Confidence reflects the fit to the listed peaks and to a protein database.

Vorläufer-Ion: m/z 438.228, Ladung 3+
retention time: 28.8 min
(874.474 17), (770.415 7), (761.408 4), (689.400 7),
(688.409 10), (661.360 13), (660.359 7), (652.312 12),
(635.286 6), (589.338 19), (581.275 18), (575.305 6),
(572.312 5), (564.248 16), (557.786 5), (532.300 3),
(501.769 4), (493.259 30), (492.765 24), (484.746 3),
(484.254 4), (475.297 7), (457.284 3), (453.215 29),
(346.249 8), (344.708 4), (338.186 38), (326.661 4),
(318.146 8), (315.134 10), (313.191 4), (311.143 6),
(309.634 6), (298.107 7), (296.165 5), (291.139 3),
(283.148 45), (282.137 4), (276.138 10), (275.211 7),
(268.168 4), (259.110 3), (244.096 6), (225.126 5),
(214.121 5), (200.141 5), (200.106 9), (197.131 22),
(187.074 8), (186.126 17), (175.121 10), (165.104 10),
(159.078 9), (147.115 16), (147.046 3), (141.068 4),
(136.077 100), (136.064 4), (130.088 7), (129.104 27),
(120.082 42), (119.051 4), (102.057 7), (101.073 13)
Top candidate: YFQGEVNEAKK, very high
Modifications: none
Formula: C59H89N15O19
Matched intensity: 62%
Bond coverage: 9 of 10
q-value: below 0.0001
Measured neutral mass: 1311.662 Da
Ions assigned: y1 at 147.115; y2 at 275.211; y3 at 346.249; y4 at 475.297; y5 at 589.338; y6 at 688.409; y6 2+ at 344.708; y8 at 874.474; y9 2+ at 501.769; y10 2+ at 575.305; b2 at 311.143; y1-H2O at 129.104; y1-NH3 at 130.088; y4-H2O at 457.284; y5-NH3 at 572.312; y9-H2O 2+ at 492.765; y9-NH3 2+ at 493.259; a2 at 283.148; internal-GE-CO at 159.078; internal-VN-CO at 186.126; internal-GE at 187.074; internal-AK at 200.141; internal-VN at 214.121; internal-NE at 244.096; internal-FQ at 276.138; internal-QGE at 315.134; imm Q at 101.073; imm E at 102.057; imm F at 120.082; imm Y at 136.077

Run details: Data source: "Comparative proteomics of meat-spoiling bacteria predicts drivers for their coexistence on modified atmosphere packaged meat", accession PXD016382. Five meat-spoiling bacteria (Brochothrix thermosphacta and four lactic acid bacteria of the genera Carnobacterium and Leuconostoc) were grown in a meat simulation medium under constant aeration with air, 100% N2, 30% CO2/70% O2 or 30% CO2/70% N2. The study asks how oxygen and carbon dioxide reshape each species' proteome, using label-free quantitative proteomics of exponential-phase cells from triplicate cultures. The sample: material: bacterial cells; medium: meat simulation medium; time: exponential growth phase. Digestion protease: trypsin. Instrument: Q Exactive HF-X (fragmentation by HCD).